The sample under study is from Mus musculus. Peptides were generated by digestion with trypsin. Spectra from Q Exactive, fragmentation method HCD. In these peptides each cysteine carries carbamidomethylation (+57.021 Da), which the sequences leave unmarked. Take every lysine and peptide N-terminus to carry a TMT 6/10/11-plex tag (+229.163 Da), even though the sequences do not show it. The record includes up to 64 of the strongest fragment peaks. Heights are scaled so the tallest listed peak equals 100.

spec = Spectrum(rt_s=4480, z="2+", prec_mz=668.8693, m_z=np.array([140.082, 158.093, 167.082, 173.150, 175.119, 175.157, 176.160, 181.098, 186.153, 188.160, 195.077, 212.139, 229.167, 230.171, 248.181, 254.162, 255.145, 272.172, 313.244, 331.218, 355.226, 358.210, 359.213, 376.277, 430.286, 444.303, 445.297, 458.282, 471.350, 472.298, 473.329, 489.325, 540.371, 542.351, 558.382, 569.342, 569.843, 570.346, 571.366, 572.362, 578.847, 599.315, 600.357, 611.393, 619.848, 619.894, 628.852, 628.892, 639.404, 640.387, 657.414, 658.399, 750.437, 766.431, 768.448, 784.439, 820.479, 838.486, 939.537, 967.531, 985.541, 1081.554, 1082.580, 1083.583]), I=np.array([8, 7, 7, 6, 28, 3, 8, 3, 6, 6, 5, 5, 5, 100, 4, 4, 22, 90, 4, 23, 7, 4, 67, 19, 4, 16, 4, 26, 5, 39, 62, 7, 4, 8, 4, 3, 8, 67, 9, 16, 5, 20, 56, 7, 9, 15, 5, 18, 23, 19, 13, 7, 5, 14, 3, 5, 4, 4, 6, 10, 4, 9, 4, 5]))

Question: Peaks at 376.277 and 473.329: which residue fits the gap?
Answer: Gap 97.052: proline (P), residue mass 97.053.

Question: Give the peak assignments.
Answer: {"y1": 376.28, "y2": 473.33, "b1": 359.21, "b2": 472.30, "b3": 600.36, "y3-H3PO4": 542.35, "y4-H3PO4": 639.40, "b5-H3PO4": 766.43, "a1": 331.22, "a2": 444.30, "a3": 572.36, "whole tag": 230.17}

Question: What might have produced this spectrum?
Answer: EIQPS(+79.97)PK, probability 0.98

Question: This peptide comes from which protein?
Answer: Voltage-dependent L-type calcium channel subunit alpha-1C (Cacna1c, Q01815), residues 1877 to 1883.

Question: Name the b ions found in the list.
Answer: b1, b2 and b3.

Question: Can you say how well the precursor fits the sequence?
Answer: The theoretical value, m/z 668.8675, yields a relative error of +2.6 ppm.